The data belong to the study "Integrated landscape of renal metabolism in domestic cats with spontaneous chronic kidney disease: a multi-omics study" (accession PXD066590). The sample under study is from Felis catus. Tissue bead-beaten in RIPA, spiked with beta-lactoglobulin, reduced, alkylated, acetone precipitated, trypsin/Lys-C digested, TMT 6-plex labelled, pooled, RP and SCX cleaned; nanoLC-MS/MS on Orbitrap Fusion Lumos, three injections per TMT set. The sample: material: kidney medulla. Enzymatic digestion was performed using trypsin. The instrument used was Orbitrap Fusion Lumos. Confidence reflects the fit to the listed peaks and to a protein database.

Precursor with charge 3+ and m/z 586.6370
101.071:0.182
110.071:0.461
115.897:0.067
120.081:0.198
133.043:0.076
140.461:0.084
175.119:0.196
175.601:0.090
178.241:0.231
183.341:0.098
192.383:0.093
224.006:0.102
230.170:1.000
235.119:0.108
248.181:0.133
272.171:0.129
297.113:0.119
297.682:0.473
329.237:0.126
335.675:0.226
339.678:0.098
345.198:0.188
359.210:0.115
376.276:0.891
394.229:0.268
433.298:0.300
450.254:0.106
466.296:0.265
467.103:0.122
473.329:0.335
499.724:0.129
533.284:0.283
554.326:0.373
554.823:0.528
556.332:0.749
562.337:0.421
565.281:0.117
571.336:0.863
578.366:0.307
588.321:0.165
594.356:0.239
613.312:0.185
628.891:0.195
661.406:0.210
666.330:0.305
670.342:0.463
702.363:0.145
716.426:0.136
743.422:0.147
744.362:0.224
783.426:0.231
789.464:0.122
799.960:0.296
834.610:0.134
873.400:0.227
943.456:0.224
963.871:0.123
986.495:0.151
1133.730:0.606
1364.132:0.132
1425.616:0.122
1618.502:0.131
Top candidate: DK[TMT6plex]DNLC[Carbamidomethyl]LHFNPR - 99%
PTMs: a TMT 6/10/11-plex tag on K2 and carbamidomethylation on C6
Formula: C73[13C]4H121N22[15N]O22S
Calculated monoisotopic mass: 1756.8882 Da
Explained intensity: 26%
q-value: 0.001
Taxon: Felis catus
Stretches of unproven order: D1-D3, F9-N10
Matched peaks: 110.071 imm(H), 120.081 imm(F), 133.043 imm(C(cam)), 175.119 y1, 230.170 cleaved tag, 272.171 y2, 335.675 y5^2+, 533.284 y4, 588.321 b3, 613.312 b8^2+, 670.342 y5, 702.363 b4, 783.426 y6, 943.456 y7